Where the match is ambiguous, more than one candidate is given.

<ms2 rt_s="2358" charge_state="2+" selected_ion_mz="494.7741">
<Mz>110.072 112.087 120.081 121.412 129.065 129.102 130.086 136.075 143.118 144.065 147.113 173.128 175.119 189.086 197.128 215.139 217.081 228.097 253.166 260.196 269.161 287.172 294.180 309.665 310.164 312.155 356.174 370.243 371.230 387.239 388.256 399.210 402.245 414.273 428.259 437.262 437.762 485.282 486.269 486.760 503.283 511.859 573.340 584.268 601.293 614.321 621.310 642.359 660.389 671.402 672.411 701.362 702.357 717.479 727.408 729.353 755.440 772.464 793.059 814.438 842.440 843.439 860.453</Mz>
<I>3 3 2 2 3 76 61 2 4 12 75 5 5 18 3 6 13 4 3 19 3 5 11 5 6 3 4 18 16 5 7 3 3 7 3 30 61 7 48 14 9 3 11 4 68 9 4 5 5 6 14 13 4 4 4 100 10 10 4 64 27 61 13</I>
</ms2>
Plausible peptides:
  DTLRDQLK (99%)
Modifications: none | Chemical formula: C41H73N13O15 | Matched intensity: 69% | Protein: Male fertility factor kl5 (kl-5, Q5LJN5) | Protein's organism: Drosophila melanogaster | Order not fixed by the main ion series: L3-R4
Interpreted peaks:
b6	729.353
y1-H2O	129.102
y1	147.113
b5	601.293
a7	814.438
y1-NH3	130.086
b4	486.269
y7++	437.262
b7	842.440
y2	260.196
y3-H2O	370.243
a2	189.086
y3-NH3	371.230
a6	701.362
b2	217.081
y6	772.464
y6-NH3	755.440
y4	503.283
y3	388.256
int. TL	215.139
y5-NH3	642.359
b5-NH3	584.268
b6-H2O++	356.174
b3-H2O	312.155
int. TL-H2O	197.128
y7-H2O++	428.259
imm R-NH3	112.087

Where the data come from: Taxonomy: Drosophila melanogaster. Experimental condition: strain: w1118; material: sperm from seminal vesicles; time: 7 days old; medium: cornmeal medium. Cleavage enzyme: trypsin. Measured on Q Exactive.